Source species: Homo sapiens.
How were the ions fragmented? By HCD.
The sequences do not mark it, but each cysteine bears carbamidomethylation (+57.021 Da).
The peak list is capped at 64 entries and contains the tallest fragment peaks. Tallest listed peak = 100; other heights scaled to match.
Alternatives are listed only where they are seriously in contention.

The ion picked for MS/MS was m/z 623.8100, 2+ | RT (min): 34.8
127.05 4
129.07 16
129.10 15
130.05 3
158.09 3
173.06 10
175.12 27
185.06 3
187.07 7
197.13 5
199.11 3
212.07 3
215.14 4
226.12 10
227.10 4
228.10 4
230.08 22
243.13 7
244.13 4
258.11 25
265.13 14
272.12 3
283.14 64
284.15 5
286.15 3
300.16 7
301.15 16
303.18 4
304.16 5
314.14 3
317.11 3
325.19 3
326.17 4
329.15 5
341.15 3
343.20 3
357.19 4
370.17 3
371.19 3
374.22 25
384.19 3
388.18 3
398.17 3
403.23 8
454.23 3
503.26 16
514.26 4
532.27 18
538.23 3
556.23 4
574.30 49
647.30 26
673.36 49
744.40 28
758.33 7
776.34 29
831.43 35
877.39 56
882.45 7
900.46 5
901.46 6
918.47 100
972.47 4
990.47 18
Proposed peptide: GDGVSSAVAEAQR, probability 90%
Modified residues: none
Calculated mass: 1245.5949 Da
Precursor mass error: +8.4 ppm
Source protein: Eukaryotic peptide chain release factor GTP-binding subunit ERF3B (GSPT2, Q8IYD1)
Protein positions: 29-41
Precursor neutral mass: 1245.605 Da
Residues the ladder does not order: G1-D2
Peak assignments:
y(1)-NH3+	158.09
b(2)+	173.06
y(1)+	175.12
b(3)-H2O+	212.07
int GVS-H2O	226.12
b(3)+	230.08
int GVS	244.13
int DGV	272.12
y(2)-NH3+	286.15
int VAE	300.16
a(4)+	301.15
y(2)+	303.18
b(4)+	329.15
y(3)-NH3+	357.19
int AVAE	371.19
y(3)+	374.22
b(5)-H2O+	398.17
y(4)+	503.26
b(7)-H2O+	556.23
y(5)+	574.30
y(6)+	673.36
y(7)+	744.40
y(8)+	831.43
y(9)-H2O+	900.46
y(9)+	918.47